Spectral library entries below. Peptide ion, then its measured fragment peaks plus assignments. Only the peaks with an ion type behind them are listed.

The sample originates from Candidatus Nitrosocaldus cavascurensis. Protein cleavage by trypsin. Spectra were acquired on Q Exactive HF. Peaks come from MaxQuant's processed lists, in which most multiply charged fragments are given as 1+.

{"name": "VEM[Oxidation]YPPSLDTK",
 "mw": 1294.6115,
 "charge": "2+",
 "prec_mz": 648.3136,
 "mz_values": [102.055,129.102,130.087,136.076,147.113,201.124,229.118,233.128,248.161,259.075,261.123,277.085,283.111,311.106,312.156,358.142,363.187,376.154,395.230,413.203,422.138,440.150,476.272,510.256,563.303,611.304,660.357,739.398,757.409,902.458,920.473,1003.510,1067.508],
 "intensity_values": [2,4,1,9,3,13,14,1,9,5,2,5,18,4,2,4,3,26,2,2,3,2,2,13,3,3,18,7,100,2,18,7,7],
 "assignment": ["imm E","y1-18","y1-17","imm Y","y1","a2","b2","int(YP-28)","y2","int(EM[Oxidation]-18)","int(YP)","int(EM[Oxidation])","int(M[Oxidation]Y-28)","int(M[Oxidation]Y)","b3-64","b3-18","y3","b3","int(PPSL)","int(PSLD)","int(EM[Oxidation]Y-18)","int(EM[Oxidation]Y)","y4","int(PPSLD)","y5","int(PPSLDT)","y6","y7-18","y7","y8-18","y8","y9-64","y9"]}
Confidence: high

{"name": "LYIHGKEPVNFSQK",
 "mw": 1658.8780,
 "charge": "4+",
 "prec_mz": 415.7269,
 "mz_values": [120.081,129.102,130.086,136.076,147.113,249.160,258.145,277.155,362.203,509.272,606.286,623.316,819.435,938.507,1253.630,1270.653,1546.797],
 "intensity_values": [41,31,13,100,21,67,17,20,43,39,12,45,14,9,16,73,9],
 "assignment": ["imm F","y1-18","y1-17","imm Y","y1","a2","y2-17","b2","y3","y4","y5-17","y5","y7","b8","y11-17","y11","y13"]}
Confidence: high

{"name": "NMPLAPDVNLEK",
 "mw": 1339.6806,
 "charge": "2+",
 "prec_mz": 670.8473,
 "mz_values": [104.053,129.102,147.113,183.149,211.144,218.096,229.065,246.091,282.181,343.144,389.239,426.199,503.284,539.283,602.350,668.326,717.378,814.431,885.468,998.552,1095.605],
 "intensity_values": [6,5,6,36,50,43,3,14,33,8,3,6,10,4,13,6,4,100,66,21,94],
 "assignment": ["imm M","y1-18","y1","int(PL-28)","int(PL)","a2","b2-17","b2","int(PLA)","b3","y3","int(PDVN)","y4","int(PDVNL)","y5","int(PDVNLE)","y6","y7","y8","y9","y10"]}
Confidence: high

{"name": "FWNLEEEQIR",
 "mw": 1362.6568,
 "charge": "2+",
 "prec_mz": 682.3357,
 "mz_values": [120.081,159.092,175.119,306.160,334.155,416.262,448.197,545.303,674.347,803.387,916.472,1013.487,1030.515],
 "intensity_values": [48,16,16,50,38,9,26,9,30,51,39,19,100],
 "assignment": ["imm F","imm W","y1","a2","b2","y3","b3","y4","y5","y6","y7","y8-17","y8"]}
Confidence: high

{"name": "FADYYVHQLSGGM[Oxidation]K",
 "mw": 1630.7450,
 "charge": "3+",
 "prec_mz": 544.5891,
 "mz_values": [120.081,129.102,136.076,147.113,191.118,219.113,334.140,350.135,431.225,442.160,495.224,608.308,672.368,719.340,736.367,809.427,873.425,908.496,1071.558,1135.556,1234.623,1298.615,1349.648,1413.647,1420.686,1484.684],
 "intensity_values": [100,16,18,5,28,10,5,5,4,8,5,6,5,3,8,21,27,10,7,7,7,6,16,12,9,8],
 "assignment": ["imm F","y1-18","imm Y","y1","a2","b2","b3","int(ADY)","y5-64","int(DYY)","y5","y6","y7-64","y7-17","y7","y8-64","y8","y9-64","y10-64","y10","y11-64","y11","y12-64","y12","y13-64","y13"]}
Confidence: high